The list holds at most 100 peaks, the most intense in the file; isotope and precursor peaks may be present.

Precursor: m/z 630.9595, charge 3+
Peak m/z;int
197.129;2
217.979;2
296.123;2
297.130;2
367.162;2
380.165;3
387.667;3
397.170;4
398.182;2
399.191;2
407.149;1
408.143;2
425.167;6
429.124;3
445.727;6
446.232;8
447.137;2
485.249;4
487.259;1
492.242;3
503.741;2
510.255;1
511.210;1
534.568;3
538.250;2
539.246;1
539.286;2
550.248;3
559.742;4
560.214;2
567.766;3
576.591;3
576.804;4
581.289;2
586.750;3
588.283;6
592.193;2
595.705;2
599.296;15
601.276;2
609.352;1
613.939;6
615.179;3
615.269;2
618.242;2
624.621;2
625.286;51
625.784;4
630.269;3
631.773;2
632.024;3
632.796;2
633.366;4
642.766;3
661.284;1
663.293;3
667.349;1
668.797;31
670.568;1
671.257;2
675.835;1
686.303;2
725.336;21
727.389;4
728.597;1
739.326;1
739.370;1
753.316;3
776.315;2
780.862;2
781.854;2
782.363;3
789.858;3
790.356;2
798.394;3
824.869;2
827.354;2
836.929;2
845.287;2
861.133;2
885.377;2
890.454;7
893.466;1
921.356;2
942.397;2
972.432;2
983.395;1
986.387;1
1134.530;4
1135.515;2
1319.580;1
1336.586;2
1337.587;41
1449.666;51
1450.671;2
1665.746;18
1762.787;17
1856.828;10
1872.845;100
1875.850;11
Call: QPSELSDEDYKNFYR (prob. 90%)
Elemental formula: C83H119N21O30; Calculated monoisotopic mass: 1889.8432 Da; Bonds covered: 11 of 14; Neutral mass: 1889.857 Da; Order taken from the database: E8-D9, F13-R15
What each peak is: {"296.123": "b(3)-NH3", "408.143": "int(EDY)", "425.167": "b(4)-NH3", "445.727": "y(6)²⁺", "447.137": "int(SDED)", "485.249": "y(3)", "538.250": "b(5)-NH3", "567.766": "y(8)²⁺", "599.296": "y(4)", "625.286": "y(9)²⁺", "625.784": "y(9)²⁺ iso1", "668.797": "y(10)²⁺", "725.336": "y(11)²⁺", "727.389": "y(5)", "739.326": "b(7)-H2O", "780.862": "y(12)-H2O²⁺", "789.858": "y(12)²⁺", "790.356": "y(12)²⁺ iso1", "824.869": "y(13)-NH3²⁺", "890.454": "y(6)", "983.395": "b(9)-H2O", "1134.530": "y(8)", "1336.586": "y(10)", "1449.666": "y(11)", "1450.671": "y(11) iso1", "1665.746": "y(13)", "1762.787": "y(14)"}

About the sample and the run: Sample source (organism): Flavobacterium johnsoniae. Sample details: medium: CYE medium. The protease here was trypsin. Spectrometer: timsTOF Pro.